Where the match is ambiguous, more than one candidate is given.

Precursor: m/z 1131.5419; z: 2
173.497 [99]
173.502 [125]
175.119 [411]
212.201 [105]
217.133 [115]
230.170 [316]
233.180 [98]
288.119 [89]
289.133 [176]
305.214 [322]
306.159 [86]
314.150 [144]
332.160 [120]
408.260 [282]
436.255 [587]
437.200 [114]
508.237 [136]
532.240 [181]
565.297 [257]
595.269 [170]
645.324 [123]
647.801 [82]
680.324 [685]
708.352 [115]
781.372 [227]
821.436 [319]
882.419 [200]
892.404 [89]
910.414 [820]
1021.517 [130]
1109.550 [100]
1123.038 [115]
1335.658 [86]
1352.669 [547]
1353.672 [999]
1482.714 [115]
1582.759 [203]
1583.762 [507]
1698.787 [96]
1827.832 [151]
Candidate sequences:
#1 (tmtpro)-MEDTEPFSAELLSAMMR (confidence 0.99)
Chemical formula: C90[13C]7H157N21[15N]2O32S3
Precursor mass error: -0.5 ppm
Backbone bonds with an ion: 13 of 16
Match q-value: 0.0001
Taxon: Rattus norvegicus
Observed mass: 2261.069 Da
Order taken from the database: P6-S8, A9-E10
Labelled peaks:
910.414	b5
680.324	b3
436.255	b1
1352.669	y12
175.119	y1
305.214	tag ion
821.436	y7
408.260	a1
565.297	b2
781.372	b4
1582.759	y14
882.419	a5
532.240	int. PFSAE
289.133	y2-NH3
595.269	y5
314.150	int. PFS-H2O
508.237	y4
1021.517	y9
645.324	int. PFSAEL
332.160	int. PFS
708.352	y6
1123.038	parent-NH3++
437.200	y3
288.119	int. SAE
892.404	b5-H2O
306.159	y2

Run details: Material from Rattus norvegicus was analysed. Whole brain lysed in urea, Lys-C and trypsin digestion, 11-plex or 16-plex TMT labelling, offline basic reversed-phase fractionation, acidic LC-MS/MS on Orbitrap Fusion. Experimental condition: material: whole brain. The proteins had been digested by trypsin. Spectra were recorded on Orbitrap Fusion using HCD fragmentation.